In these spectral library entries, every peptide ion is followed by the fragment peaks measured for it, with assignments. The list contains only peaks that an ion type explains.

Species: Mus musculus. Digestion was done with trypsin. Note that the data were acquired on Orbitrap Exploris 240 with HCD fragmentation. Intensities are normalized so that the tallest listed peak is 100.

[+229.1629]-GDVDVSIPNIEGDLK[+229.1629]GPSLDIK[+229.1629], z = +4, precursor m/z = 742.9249
(184.108, 9) internal PN-CO
(201.123, 5) internal SI
(211.144, 4) internal IP
(212.103, 69) internal PN
(230.170, 39) intact tag
(325.187, 16) internal IPN
(376.275, 33) y1
(402.218, 14) b2
(454.229, 7) internal PNIE
(489.359, 44) y2
(501.286, 12) b3
(604.386, 20) y3
(616.313, 73) b4
(643.398, 8) internal GDLK[+229.1629]
(658.420, 16) y8^2
(685.398, 5) y15^3
(714.962, 30) y9^2
(715.381, 34) b5
(717.469, 7) y4
(774.417, 12) a6
(784.403, 78) b6-H2O
(800.986, 40) y11^2
(802.413, 100) b6
(804.500, 5) y5
(865.507, 39) y12^2
(887.503, 16) a7
(897.486, 25) b7-H2O
(901.557, 13) y6
(915.498, 36) b7
(922.049, 20) y13^2
(940.566, 5) y7-H2O
(958.577, 31) y7
(970.563, 4) y14-NH3^2
(979.070, 13) y14^2
(1019.087, 6) y15-NH3^2
(1027.597, 43) y15^2
How sure: confident, 99%

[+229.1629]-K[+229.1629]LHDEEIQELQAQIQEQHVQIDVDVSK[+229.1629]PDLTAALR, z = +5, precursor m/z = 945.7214
(110.071, 38) imm(H)
(175.119, 22) y1
(200.102, 8) internal QA
(230.170, 15) intact tag
(242.149, 13) internal IQ
(258.108, 9) internal QE
(371.192, 8) internal EIQ
(419.288, 11) b3^2
(476.802, 42) b4^2
(527.627, 20) b9^3
(541.323, 18) b5^2
(605.844, 56) b6^2
(608.007, 14) b11^3
(631.686, 7) b12^3
(632.021, 10) b12^3 M+1
(644.408, 35) y6
(650.891, 7) y10^2
(662.386, 42) b7^2
(700.426, 43) y11^2
(726.415, 47) b8^2
(736.083, 12) y18^3
(790.936, 100) b9^2
(807.473, 25) y13^2
(847.479, 52) b10^2
(856.487, 37) y8
(864.987, 22) y14^2
(886.140, 12) b18^3
(911.508, 47) b11^2
(919.162, 7) b19^3
(921.529, 22) y15^2
(942.318, 17) precursor-NH3^5
(942.518, 28) precursor-NH3^5 M+1
(942.718, 32) precursor-NH3^5 M+2
(942.918, 23) precursor-NH3^5 M+3
(968.530, 13) y24^3
(977.048, 16) y16-NH3^2
(985.558, 58) y16^2
(1011.055, 33) b13^2
(1035.092, 48) y17^2
(1067.597, 13) b14^2
(1103.622, 29) y18^2
(1159.139, 11) y19-NH3^2
(1167.649, 9) y19^2
(1196.148, 9) b16^2
(1232.173, 12) y20^2
(1260.178, 9) b17^2
(1287.691, 12) y21-NH3^2
(1296.202, 11) y21^2
(1300.779, 8) y10
(1352.744, 9) y22^2
(1399.849, 8) y11
How sure: confident, 99%